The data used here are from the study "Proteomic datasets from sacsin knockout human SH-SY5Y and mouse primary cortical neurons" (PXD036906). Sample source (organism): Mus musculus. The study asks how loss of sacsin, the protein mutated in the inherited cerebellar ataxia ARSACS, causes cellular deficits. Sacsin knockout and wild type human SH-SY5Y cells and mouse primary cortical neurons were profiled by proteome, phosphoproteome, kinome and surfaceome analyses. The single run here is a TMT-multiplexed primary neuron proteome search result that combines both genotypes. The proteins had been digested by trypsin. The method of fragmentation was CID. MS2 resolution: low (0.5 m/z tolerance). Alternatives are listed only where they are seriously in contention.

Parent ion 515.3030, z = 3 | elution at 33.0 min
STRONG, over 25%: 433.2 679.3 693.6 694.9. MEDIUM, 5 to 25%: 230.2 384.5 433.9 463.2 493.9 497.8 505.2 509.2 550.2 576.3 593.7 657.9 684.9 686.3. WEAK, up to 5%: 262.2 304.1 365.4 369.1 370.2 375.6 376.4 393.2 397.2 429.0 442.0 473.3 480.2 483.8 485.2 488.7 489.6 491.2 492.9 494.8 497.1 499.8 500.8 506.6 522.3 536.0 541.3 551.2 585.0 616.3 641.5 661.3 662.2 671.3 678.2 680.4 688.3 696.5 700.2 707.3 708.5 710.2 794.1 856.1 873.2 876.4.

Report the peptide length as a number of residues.
Length: 7 residues.

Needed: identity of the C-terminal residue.
Lysine, K.

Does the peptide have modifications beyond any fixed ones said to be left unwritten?
Yes. Modification(s): a TMT 6/10/11-plex tag on the N-terminus, a TMT 6/10/11-plex tag on K2 and a TMT 6/10/11-plex tag on K7.

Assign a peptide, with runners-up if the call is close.
1. [+229.1629]-YK[+229.1629]DESSK[+229.1629], 0.99

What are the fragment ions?
b3++ at 433.2; y4+ at 679.3; b4++ at 497.8; precursor-H2O+++ at 509.2; y3+ at 550.2; y2+ at 463.2; y4-H2O+ at 661.3; y4+ isotope at 680.4; y4-H2O+ isotope at 662.2; y3+ isotope at 551.2

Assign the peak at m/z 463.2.
The ion at m/z 463.2 is y2+, corresponding to the last 2 residues (SK), charge 1+.

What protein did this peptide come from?
ELKS/Rab6-interacting/CAST family member 1 (Erc1, Q99MI1), residues 747 to 753.

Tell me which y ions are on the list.
y2, y3 and y4.

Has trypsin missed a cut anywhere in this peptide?
1 in total, after K2.